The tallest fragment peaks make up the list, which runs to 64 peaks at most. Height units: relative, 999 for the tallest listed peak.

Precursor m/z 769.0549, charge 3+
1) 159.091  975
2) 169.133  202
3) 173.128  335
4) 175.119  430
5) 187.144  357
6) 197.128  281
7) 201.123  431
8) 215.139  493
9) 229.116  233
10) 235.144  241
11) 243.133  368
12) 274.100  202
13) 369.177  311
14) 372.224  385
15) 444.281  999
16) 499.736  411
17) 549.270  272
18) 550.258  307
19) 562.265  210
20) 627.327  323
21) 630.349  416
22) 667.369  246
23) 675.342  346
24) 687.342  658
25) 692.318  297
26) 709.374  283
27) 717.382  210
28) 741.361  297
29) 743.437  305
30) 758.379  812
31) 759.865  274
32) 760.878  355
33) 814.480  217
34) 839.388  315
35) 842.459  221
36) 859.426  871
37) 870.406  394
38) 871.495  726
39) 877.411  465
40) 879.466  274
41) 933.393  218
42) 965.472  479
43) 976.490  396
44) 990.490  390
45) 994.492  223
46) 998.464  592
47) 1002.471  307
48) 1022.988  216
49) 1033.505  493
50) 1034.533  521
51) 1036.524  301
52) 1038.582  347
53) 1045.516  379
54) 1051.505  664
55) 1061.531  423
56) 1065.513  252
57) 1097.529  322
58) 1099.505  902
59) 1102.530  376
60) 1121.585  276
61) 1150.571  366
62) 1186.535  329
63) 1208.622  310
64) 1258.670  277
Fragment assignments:
372.224 y7++
444.281 y4
499.736 b9++
549.270 b10++
630.349 y6
709.374 y14-H2O++
741.361 b7
743.437 y7
814.480 y8
870.406 b8
871.495 y9
994.492 y19-NH3++
998.464 b9
1034.533 y10
1097.529 b10
1121.585 y11
1208.622 y12
Hits:
1. NADRVNAEQVSSYGALADPSLK: confident
PTMs: none
Elemental formula: C97H157N29O36
Precursor mass error: +3.6 ppm
Explained intensity: 28%
Backbone bonds with an ion: 11 of 21
Precursor neutral mass: 2304.143 Da

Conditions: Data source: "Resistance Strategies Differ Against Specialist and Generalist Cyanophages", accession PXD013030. The sample: organism: Synechococcus; treatment: cyanophage infection. The proteins underwent trypsin digestion. Acquired on Q Exactive with HCD.